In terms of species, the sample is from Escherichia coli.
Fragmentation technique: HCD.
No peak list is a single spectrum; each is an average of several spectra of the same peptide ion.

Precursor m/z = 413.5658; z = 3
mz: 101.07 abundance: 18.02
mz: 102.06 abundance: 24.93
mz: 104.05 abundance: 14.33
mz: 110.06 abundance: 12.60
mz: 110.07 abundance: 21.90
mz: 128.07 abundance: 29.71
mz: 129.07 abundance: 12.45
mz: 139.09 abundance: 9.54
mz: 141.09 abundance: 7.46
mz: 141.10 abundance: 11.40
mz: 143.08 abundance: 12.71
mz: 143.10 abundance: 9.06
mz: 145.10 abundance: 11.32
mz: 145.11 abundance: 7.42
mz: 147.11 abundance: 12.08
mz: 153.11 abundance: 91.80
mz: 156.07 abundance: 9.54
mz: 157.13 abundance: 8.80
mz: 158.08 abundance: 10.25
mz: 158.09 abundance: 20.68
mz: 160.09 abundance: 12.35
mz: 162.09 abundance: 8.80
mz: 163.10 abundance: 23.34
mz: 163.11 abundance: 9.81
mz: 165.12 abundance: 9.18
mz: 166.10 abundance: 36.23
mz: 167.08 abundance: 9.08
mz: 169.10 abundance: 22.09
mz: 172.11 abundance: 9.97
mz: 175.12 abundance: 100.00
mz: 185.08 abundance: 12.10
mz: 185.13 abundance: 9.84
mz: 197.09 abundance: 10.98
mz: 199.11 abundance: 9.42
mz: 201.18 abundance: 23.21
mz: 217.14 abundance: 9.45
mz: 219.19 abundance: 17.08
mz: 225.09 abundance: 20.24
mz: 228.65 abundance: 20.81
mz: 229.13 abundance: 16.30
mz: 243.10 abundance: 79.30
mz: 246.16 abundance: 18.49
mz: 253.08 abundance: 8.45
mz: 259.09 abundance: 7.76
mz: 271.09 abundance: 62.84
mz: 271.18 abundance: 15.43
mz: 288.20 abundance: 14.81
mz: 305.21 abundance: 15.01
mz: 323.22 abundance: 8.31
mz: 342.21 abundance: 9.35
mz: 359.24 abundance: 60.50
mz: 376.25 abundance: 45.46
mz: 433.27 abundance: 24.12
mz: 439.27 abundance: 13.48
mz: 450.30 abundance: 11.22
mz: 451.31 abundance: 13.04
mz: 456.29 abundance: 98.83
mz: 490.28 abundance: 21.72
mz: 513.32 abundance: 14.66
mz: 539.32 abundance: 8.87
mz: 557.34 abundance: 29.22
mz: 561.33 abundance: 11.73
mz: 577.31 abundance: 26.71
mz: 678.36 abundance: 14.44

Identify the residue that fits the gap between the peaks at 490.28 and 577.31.
Gap of 87.03 observed, consistent with residue mass 87.03 for serine (S).

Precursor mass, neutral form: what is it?
The neutral mass is 1237.676 Da, from (m/z − 1.00728) × 3.

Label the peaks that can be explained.
175.12 y1; 246.16 y2; 359.24 y3; 490.28 y4; 577.31 y5; 678.36 y6; 376.25 b1; 433.27 b2; 561.33 b3; 158.09 y1-17; 229.13 y2-17; 342.21 y3-17; 101.07 immonium Q; 104.05 immonium M; 305.21 intact tag

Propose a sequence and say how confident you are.
[+304.2054]-AGQTSMIAR
Reliability: 0.99